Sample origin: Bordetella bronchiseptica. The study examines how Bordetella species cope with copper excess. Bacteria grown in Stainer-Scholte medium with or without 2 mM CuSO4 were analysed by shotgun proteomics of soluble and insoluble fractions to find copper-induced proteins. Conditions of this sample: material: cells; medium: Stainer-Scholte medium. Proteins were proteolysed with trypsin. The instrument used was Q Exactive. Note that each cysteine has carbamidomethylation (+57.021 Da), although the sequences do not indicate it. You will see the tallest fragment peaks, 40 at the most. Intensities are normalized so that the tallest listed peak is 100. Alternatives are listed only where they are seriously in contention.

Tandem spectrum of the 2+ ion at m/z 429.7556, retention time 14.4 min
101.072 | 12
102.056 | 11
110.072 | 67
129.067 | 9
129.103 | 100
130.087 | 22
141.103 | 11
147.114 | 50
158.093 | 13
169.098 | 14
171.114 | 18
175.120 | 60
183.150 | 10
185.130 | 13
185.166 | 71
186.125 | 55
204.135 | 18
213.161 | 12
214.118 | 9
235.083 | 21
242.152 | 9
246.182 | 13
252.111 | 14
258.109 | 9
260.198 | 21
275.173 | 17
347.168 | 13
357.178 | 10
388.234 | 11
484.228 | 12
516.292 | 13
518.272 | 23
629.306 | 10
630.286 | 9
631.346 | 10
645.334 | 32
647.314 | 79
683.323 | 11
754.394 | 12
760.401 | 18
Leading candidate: KVDAAVAGK
Confidence: highly likely
Modified residues: none | Formula: C37H67N11O12 | Theoretical neutral mass: 857.4971 Da | Precursor error: -0.5 ppm | Matched intensity: 29% | Bonds covered: 4 of 8 | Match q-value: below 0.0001 | Residues whose order the peaks leave open: K1-V2, D3-V6
Ions assigned:
147.114,y1
204.135,y2
275.173,y3
631.346,y7
129.103,y1-H2O
130.087,y1-NH3
186.125,y2-H2O